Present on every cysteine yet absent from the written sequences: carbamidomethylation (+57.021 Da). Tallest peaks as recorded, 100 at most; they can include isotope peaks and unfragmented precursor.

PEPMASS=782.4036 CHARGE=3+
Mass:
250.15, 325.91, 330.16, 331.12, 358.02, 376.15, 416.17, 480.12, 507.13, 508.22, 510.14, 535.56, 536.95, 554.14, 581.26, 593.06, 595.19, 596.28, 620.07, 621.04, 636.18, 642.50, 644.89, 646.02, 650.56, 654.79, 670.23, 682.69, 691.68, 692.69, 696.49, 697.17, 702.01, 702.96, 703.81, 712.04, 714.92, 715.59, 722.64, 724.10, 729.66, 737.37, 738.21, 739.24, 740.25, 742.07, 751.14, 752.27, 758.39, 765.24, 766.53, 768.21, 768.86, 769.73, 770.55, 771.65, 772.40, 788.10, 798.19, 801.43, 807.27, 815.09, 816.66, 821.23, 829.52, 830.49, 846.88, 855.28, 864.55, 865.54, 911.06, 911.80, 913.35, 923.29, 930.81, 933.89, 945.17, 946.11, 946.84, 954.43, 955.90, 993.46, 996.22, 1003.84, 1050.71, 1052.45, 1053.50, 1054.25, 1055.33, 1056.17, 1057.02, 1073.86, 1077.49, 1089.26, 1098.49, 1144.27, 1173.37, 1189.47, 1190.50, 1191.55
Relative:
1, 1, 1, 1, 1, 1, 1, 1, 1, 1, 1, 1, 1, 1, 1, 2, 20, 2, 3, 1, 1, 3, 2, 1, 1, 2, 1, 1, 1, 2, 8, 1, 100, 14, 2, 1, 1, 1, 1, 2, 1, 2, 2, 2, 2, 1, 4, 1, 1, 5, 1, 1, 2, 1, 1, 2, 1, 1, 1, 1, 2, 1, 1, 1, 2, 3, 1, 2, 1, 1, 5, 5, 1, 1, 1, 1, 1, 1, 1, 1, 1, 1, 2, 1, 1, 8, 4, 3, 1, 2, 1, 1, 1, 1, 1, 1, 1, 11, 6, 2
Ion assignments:
- y12++, 642.50
- y14++ +FV, 765.24
- y15++ +Q, 829.52
- y16++ +Y, 911.06
- y19++ +PNA, 1052.45
- y19+++, 702.01
First choice: ELPNAYQFVVDMPGVRPGEVK
Match probability: 0.90
Close rivals: none in contention
Modifications: none
Theoretical neutral mass: 2344.1886 Da
Precursor mass error: +0.2 ppm
Matched intensity: 42%
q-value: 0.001
Neutral mass: 2344.189 Da

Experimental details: Proteolytic enzyme: trypsin. Which fragmentation method? CID. Fragment masses are of low resolution, good to about 0.5 m/z.